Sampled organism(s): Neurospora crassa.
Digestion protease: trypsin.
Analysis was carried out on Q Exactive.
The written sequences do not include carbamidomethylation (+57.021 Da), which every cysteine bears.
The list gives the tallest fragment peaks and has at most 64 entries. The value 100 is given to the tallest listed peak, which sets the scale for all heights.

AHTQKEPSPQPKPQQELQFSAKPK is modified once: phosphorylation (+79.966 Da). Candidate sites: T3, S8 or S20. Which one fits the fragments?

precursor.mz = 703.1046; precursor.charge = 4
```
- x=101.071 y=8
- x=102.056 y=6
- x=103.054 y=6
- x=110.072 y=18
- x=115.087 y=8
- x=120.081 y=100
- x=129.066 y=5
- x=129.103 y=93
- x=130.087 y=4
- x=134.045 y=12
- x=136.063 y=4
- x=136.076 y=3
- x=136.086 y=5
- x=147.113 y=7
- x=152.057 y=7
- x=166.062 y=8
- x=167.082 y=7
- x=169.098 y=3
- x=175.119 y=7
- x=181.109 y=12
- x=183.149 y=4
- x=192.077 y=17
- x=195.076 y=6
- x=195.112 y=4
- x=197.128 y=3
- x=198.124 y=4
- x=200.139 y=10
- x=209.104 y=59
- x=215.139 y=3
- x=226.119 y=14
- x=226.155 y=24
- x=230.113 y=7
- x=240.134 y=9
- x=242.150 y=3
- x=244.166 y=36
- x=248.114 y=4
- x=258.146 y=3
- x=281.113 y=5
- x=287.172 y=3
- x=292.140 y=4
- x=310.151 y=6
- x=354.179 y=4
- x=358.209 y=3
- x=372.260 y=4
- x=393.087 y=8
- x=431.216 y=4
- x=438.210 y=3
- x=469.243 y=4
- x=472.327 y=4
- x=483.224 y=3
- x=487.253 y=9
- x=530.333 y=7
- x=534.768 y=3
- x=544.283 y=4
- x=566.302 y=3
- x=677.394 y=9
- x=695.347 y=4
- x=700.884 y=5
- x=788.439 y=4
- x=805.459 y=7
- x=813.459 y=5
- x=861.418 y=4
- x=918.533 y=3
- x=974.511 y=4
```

S8 bears the modification, and the peptide is AHTQKEPS(+79.97)PQPKPQQELQFSAKPK. Supporting ion data: b3+ at 310.151, b4+ at 438.210 and b6+ at 695.347. Fit: S8, not T3. A fit to y5+ at 530.333, y6+ at 677.394 and y7+ at 805.459 is obtained with S8 and not with S20.

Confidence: 99%
Peak identities:
- Imm-Q, 101.071
- Imm-E, 102.056
- Imm-H, 110.072
- Imm-F, 120.081
- y1-H2O+, 129.103
- y1-NH3+, 130.087
- y1+, 147.113
- a2+, 181.109
- int. PQ-CO, 198.124
- int. AK, 200.139
- b2+, 209.104
- int. PQ, 226.119
- y2-H2O+, 226.155
- int. TQ, 230.113
- int. KE-H2O, 240.134
- int. LQ, 242.150
- y2+, 244.166
- int. KE, 258.146
- int. SAK, 287.172
- b3-H2O+, 292.140
- b3+, 310.151
- int. PQQ, 354.179
- int. TQK, 358.209
- y3+, 372.260
- b8-H3PO4++, 431.216
- b4+, 438.210
- int. PQQE, 483.224
- int. TQKE, 487.253
- y5+, 530.333
- b5+, 566.302
- y6+, 677.394
- b6+, 695.347
- y12++, 700.884
- y7-NH3+, 788.439
- y7+, 805.459
- y14++, 813.459
- b8-H3PO4+, 861.418
- y8+, 918.533